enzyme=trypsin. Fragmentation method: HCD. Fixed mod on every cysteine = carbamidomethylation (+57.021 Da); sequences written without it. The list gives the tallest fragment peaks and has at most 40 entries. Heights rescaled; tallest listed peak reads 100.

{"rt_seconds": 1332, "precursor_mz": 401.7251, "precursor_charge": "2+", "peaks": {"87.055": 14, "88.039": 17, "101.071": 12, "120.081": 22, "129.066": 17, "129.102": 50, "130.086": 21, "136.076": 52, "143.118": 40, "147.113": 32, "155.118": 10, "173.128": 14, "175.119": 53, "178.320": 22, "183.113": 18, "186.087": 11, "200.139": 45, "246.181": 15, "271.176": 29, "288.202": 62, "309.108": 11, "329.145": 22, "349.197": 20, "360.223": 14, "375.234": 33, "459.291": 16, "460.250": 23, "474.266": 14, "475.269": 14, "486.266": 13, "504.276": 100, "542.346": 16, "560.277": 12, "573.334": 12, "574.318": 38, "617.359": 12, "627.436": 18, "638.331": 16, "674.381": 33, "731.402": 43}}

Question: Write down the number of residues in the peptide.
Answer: 8 residues long.

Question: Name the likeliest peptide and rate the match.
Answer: AGGIESLR
Confidence: 99%

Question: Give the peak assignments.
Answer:
175.119 → y1
288.202 → y2
375.234 → y3
504.276 → y4
617.359 → y5
674.381 → y6
731.402 → y7
129.066 → b2
186.087 → b3
271.176 → y2-NH3
486.266 → y4-H2O
101.071 → a2

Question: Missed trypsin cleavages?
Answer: The peptide contains none.

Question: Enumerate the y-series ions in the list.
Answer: y1, y2, y3, y4, y5, y6 and y7.